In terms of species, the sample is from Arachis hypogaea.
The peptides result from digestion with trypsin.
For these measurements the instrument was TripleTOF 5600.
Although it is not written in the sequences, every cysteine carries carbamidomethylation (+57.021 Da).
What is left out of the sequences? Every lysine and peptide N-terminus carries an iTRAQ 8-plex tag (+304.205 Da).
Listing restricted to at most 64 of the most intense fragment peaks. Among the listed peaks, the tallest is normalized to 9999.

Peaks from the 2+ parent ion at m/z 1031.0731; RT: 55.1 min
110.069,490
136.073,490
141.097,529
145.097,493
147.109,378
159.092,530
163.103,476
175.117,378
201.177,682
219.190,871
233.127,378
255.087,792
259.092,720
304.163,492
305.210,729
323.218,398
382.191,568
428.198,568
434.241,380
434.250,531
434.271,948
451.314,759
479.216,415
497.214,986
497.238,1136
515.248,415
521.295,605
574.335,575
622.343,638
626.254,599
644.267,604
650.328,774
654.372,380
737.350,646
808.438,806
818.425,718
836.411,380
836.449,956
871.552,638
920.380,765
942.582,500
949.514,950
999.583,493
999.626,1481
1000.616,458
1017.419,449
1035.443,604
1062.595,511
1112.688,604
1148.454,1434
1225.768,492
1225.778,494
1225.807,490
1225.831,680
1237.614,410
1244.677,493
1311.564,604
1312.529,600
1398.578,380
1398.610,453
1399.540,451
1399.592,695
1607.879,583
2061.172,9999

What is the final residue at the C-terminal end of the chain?
R, that is, arginine.

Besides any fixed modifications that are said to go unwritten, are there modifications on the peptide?
The answer is no.

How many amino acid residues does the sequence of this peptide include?
18 residues.

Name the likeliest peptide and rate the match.
ESESVLLGAAILGAVATR [confident, 99%]

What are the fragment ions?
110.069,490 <n/a>
136.073,490 <n/a>
141.097,529 <n/a>
145.097,493 <n/a>
147.109,378 <n/a>
159.092,530 <n/a>
163.103,476 <n/a>
175.117,378 <y1>
201.177,682 <n/a>
219.190,871 <n/a>
233.127,378 <n/a>
255.087,792 <n/a>
259.092,720 <n/a>
304.163,492 <n/a>
305.210,729 <intact tag>
323.218,398 <n/a>
382.191,568 <n/a>
428.198,568 <n/a>
434.241,380 <n/a>
434.250,531 <b1>
434.271,948 <n/a>
451.314,759 <n/a>
479.216,415 <n/a>
497.214,986 <n/a>
497.238,1136 <n/a>
515.248,415 <n/a>
521.295,605 <b2>
574.335,575 <y6>
622.343,638 <a3>
626.254,599 <n/a>
644.267,604 <n/a>
650.328,774 <b3>
654.372,380 <n/a>
737.350,646 <b4>
808.438,806 <n/a>
818.425,718 <b5-H2O>
836.411,380 <n/a>
836.449,956 <n/a>
871.552,638 <y9>
920.380,765 <n/a>
942.582,500 <y10>
949.514,950 <b6>
999.583,493 <y11>
999.626,1481 <n/a>
1000.616,458 <n/a>
1017.419,449 <n/a>
1035.443,604 <n/a>
1062.595,511 <b7>
1112.688,604 <y12>
1148.454,1434 <n/a>
1225.768,492 <y13>
1225.778,494 <n/a>
1225.807,490 <n/a>
1225.831,680 <n/a>
1237.614,410 <n/a>
1244.677,493 <n/a>
1311.564,604 <n/a>
1312.529,600 <n/a>
1398.578,380 <n/a>
1398.610,453 <n/a>
1399.540,451 <n/a>
1399.592,695 <n/a>
1607.879,583 <n/a>
2061.172,9999 <n/a>